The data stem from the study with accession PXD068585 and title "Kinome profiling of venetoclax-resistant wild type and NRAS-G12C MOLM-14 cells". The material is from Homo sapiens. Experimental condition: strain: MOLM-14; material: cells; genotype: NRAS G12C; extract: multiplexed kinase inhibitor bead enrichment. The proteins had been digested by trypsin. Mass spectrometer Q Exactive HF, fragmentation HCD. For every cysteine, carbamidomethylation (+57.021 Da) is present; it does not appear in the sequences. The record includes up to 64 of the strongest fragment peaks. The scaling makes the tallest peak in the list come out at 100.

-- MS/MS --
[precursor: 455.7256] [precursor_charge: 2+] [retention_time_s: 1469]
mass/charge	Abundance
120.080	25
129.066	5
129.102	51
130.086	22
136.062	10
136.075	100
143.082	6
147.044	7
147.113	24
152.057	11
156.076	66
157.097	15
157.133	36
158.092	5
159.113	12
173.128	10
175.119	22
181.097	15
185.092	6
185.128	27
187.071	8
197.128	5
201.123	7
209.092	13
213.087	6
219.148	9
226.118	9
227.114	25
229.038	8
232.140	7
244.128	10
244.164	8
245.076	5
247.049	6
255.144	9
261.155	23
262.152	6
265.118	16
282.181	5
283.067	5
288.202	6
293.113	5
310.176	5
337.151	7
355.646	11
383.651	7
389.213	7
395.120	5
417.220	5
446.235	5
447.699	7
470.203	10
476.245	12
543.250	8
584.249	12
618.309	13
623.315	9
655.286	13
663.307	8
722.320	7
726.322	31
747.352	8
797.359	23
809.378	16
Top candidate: LAAANCYK (99%)
Modified residues: only the fixed ones; Chemical formula: C39H63N11O12S; Calculated mass: 909.4378 Da; Mass error: -1.3 ppm; Explained intensity: 39%; Cleavages seen: 7 of 7; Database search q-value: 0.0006; Protein: Adenosine kinase (ADK, P55263); Residues: 155-162; Neutral mass: 909.437 Da; Specificity: one end was not made by the enzyme
Fragment annotation: [(147.113, "y1"), (310.176, "y2"), (470.203, "y3"), (584.249, "y4"), (655.286, "y5"), (726.322, "y6"), (797.359, "y7"), (185.128, "b2"), (129.102, "y1-H2O"), (130.086, "y1-NH3"), (157.133, "a2"), (136.075, "immonium Y")]